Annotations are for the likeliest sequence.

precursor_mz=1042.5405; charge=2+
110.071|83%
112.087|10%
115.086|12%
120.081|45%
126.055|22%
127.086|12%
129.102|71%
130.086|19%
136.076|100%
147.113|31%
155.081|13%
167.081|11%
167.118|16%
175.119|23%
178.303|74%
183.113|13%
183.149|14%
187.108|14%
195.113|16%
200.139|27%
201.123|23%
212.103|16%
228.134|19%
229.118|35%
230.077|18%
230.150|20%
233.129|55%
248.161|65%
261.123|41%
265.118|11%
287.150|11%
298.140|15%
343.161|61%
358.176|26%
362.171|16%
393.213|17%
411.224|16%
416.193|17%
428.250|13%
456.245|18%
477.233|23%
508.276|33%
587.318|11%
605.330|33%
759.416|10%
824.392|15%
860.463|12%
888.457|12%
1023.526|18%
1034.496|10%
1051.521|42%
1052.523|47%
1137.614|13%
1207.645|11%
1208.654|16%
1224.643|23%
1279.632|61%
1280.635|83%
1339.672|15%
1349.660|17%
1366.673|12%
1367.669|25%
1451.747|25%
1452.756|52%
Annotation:
* 136.076 = Y immonium
* 1280.635 = b10+ iso1
* 129.102 = y1-H2O+
* 248.161 = y2+
* 1279.632 = b10+
* 343.161 = b3+
* 1052.523 = b8+ iso1
* 120.081 = F immonium
* 1051.521 = b8+
* 229.118 = b2+
* 605.330 = y5+
* 508.276 = y4+
* 147.113 = y1+
* 358.176 = internal PPY
* 201.123 = a2+
* 230.150 = y2-H2O+
* 130.086 = y1-NH3+
* 1023.526 = a8+
* 456.245 = b4+
* 393.213 = y3-H2O+
* 362.171 = internal PYT
* 411.224 = y3+
* 428.250 = a4+
* 1366.673 = b11+
* 888.457 = b7+
* 860.463 = a7+
* 587.318 = y5-H2O+
* 759.416 = b6+
* 1034.496 = b8-NH3+
* 112.087 = R-NH3 immonium
Peptide call: IDNIFREYIDSLPPYTK
Probability: 0.99
Intensity explained: 55% | Cleavages seen: 13 of 16 | Measured neutral mass: 2083.066 Da

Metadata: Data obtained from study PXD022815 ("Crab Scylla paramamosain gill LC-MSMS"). The material is from Scylla paramamosain. Cleaved with trypsin. Fragmentation by HCD; spectra measured on Orbitrap Fusion Lumos.